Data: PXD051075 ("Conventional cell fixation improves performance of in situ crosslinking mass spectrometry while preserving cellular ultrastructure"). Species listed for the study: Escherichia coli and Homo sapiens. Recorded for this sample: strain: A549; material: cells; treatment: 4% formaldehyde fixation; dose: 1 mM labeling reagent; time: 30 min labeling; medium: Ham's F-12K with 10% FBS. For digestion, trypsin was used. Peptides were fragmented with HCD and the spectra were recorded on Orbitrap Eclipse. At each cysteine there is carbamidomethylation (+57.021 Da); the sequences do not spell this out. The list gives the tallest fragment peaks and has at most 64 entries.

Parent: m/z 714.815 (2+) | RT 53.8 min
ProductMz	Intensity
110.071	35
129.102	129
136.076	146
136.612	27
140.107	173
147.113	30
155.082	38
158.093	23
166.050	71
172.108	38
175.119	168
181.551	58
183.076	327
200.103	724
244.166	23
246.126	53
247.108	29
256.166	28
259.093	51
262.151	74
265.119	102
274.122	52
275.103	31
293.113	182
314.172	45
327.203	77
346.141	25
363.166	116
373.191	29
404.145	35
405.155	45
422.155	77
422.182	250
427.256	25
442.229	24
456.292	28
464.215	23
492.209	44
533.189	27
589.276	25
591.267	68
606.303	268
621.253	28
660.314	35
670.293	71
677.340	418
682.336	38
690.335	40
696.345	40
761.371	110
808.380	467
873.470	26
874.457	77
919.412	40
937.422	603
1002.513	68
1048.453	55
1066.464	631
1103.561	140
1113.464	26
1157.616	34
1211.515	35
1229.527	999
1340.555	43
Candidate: AQYEEMAK(prop)CSR
Assignment confidence: 0.90
PTMs: propionylation on K8 | Cleavages seen: 9 of 10 | Protein's organism: Homo sapiens | Neutral mass: 1427.615 Da | Residues the ladder does not order: A1-Q2
Matched peaks: 175.119 (y1), 262.151 (y2), 422.182 (y3), 606.303 (y4), 677.340 (y5), 808.380 (y6), 937.422 (y7), 1066.464 (y8), 1229.527 (y9), 200.103 (b2), 363.166 (b3), 492.209 (b4), 621.253 (b5), 158.093 (y1-NH3), 405.155 (y3-NH3), 589.276 (y4-NH3), 660.314 (y5-NH3), 919.412 (y7-H2O), 1048.453 (y8-H2O), 1211.515 (y9-H2O), 1340.555 (y10-NH3), 670.293 (y10-H2O^2+), 183.076 (b2-NH3), 346.141 (b3-NH3), 172.108 (a2), 464.215 (a4), 256.166 (internal-AK(prop)), 259.093 (internal-EE), 265.119 (internal-YE-CO), 275.103 (internal-YE-H2O), 293.113 (internal-YE), 404.145 (internal-YEE-H2O), 422.155 (internal-YEE), 136.076 (Y immonium)